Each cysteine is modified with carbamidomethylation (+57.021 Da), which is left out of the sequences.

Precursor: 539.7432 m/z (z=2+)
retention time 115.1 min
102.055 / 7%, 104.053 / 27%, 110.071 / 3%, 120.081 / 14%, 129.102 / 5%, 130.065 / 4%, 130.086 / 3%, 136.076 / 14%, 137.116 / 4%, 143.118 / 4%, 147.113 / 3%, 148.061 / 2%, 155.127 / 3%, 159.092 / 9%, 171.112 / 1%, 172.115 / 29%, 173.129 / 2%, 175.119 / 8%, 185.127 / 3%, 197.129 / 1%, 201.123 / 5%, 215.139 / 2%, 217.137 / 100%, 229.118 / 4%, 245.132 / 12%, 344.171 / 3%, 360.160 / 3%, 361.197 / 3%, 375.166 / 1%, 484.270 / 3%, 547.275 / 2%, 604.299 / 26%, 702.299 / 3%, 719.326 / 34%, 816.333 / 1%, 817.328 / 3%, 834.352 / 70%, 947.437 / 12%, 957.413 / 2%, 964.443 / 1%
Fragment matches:
104.053 imm M
159.092 imm W
175.119 y1
201.123 internal ID-CO
217.137 a2
229.118 internal ID
245.132 b2
344.171 y2-NH3
360.160 b3
361.197 y2
547.275 y3
604.299 y4
702.299 y5-NH3
719.326 y5
817.328 y6-NH3
834.352 y6
947.437 y7
Putative IDs: {"MIDDGWWR": "99%"}
Modifications: none | Elemental formula: C49H67N13O13S | Cleavages seen: 7 of 7 | Organism: Homo sapiens | Neutral mass: 1077.472 Da | Order not fixed by the main ion series: none

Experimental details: The sample under study is from Homo sapiens. Fragmentation by HCD.